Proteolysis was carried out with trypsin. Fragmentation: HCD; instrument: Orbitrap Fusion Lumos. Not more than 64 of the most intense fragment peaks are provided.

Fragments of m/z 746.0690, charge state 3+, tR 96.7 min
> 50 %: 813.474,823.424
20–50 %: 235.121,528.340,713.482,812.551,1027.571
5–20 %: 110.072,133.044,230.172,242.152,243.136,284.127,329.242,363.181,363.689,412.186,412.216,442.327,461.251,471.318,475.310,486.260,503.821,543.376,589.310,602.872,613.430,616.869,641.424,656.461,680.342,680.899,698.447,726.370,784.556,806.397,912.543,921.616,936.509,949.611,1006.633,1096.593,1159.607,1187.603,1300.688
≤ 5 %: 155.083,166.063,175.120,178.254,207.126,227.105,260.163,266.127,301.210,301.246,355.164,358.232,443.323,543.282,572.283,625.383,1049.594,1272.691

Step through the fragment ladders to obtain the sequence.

A precursor at m/z 746.0690 with charge 3+ means a neutral mass of 2235.185 Da.

y series from the C-terminal end, starting value H2O + H+ (19.018):
y1 175.120: +156.102 = R
y ion 461.251: +286.131 = an unread stretch
y ion 589.310: +128.059 = Q
y ion 726.370: +137.060 = H
y ion 823.424: +97.054 = P
y ion 936.509: +113.085 = L/I
y ion 1049.594: +113.085 = L/I
Spacing between the final y ion and MH+: 1186.60 = an unread stretch

From a start of one proton (1.007), the b ions read from the N-terminal end:
b1 301.210: +300.203 = A with the terminal +229.16
b2 358.232: +57.022 = G
b3 471.318: +113.086 = L/I
b4 528.340: +57.022 = G
b5 641.424: +113.084 = L/I
b6 698.447: +57.023 = G
b7 813.474: +115.027 = D
b8 912.543: +99.069 = V
b9 1027.571: +115.028 = D
b10 1187.603: +160.032 = C(+57.02)
b11 1300.688: +113.085 = L/I

These steps get as far as (+229.16)-AGLGLGDVDC(+57.02)LLPHQ{286.131}R, leaving the gaps open. I and L are not distinguished.

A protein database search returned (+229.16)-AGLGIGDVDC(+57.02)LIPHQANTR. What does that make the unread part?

ANT weighs 286.128, for the gap of 286.131.
Peptide mass: 2235.163 Da (calculated).

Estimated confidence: confident
Fragment matches: 110.072 imm. H; 133.044 imm. C(cam); 175.120 y1; 207.126 int. PH-CO; 230.172 whole tag; 235.121 int. PH; 266.127 int. HQ; 301.210 b1; 358.232 b2; 363.181 int. PHQ; 363.689 y6^2+; 412.216 y7^2+; 443.323 a3; 461.251 y4; 471.318 b3; 528.340 b4; 572.283 y5-NH3; 589.310 y5; 613.430 a5; 641.424 b5; 698.447 b6; 726.370 y6; 806.397 y7-NH3; 813.474 b7; 823.424 y7; 912.543 b8; 936.509 y8; 1027.571 b9; 1049.594 y9; 1159.607 a10; 1187.603 b10; 1272.691 a11; 1300.688 b11